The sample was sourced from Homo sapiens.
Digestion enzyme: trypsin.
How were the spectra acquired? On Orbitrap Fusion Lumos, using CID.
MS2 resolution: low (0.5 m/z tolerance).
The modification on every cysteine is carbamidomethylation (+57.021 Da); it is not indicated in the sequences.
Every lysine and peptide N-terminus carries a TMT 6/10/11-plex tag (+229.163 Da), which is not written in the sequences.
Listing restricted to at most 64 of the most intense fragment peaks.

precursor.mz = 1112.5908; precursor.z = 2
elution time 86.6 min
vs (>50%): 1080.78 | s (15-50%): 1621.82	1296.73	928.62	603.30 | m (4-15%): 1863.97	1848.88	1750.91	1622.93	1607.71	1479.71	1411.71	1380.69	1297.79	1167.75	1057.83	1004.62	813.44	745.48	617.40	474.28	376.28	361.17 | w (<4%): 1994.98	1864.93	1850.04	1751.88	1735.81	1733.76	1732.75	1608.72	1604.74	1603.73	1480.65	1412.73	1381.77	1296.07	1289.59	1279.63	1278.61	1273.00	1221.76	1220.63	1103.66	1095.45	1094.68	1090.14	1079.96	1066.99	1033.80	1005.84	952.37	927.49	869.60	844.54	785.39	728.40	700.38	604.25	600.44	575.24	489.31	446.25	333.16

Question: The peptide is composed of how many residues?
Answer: Its length is 14 residues.

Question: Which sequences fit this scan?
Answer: MIEPIDEYCVQQLK
Reliability: 0.99
Alternative assignments: none close

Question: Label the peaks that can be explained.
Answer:
376.28 → y1
489.31 → y2
617.40 → y3
745.48 → y4
844.54 → y5
1004.62 → y6
1167.75 → y7
1296.73 → y8
1411.71 → y9
1621.82 → y11
1750.91 → y12
1863.97 → y13
361.17 → b1
474.28 → b2
603.30 → b3
700.38 → b4
813.44 → b5
928.62 → b6
1220.63 → b8
1380.69 → b9
1479.71 → b10
1607.71 → b11
1735.81 → b12
1848.88 → b13
600.44 → y3-NH3
1278.61 → y8-H2O
1604.74 → y11-NH3
1732.75 → y12-H2O
446.25 → a2
604.25 → b3 iso1
1221.76 → b8 iso1
1297.79 → y8 iso1
1381.77 → b9 iso1
1412.73 → y9 iso1
1480.65 → b10 iso1
1608.72 → b11 iso1
1622.93 → y11 iso1
1733.76 → y12-H2O iso1
1751.88 → y12 iso1
1850.04 → b13 iso1
1864.93 → y13 iso1